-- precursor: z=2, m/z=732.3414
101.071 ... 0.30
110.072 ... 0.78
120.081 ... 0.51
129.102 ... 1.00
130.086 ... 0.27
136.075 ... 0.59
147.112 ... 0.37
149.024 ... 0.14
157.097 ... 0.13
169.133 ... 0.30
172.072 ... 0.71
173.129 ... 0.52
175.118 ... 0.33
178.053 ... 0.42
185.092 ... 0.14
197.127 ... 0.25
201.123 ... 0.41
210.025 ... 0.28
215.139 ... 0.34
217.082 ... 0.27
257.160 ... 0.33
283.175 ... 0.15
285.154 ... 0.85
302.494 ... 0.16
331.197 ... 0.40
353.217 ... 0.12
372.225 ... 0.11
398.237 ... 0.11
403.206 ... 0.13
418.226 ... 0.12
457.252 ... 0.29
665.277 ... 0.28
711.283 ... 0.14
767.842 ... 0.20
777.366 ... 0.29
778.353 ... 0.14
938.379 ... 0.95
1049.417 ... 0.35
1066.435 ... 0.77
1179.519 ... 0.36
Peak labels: 938.379 = y8, 285.154 = b3, 1066.435 = y9, 172.072 = b2, 1179.519 = y10, 1049.417 = y9-NH3, 175.118 = y1, 257.160 = a3, 101.071 = imm Q, 778.353 = y7, 398.237 = b4
Top hit: GNLLQC(cam)IC(cam)TGN(deam)GR, probability 0.85
Modifications: carbamidomethylation on C6, carbamidomethylation on C8 and deamidation on N11; Cleavages seen: 6 of 12; Source protein: Fibronectin (FN1, P02751); Position in protein: 253-265; Taxon: Homo sapiens; Neutral mass: 1462.668 Da; Residues the ladder does not order: G1-N2, I7-G12

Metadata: Sample: Homo sapiens. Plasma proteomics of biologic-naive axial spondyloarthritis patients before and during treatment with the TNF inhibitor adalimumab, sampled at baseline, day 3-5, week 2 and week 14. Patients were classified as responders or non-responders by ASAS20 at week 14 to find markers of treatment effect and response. Experimental condition: material: depleted plasma; treatment: adalimumab; clinical group: axial spondyloarthritis, non-responder. Digestion of the proteins employed trypsin. The instrument was Q Exactive HF.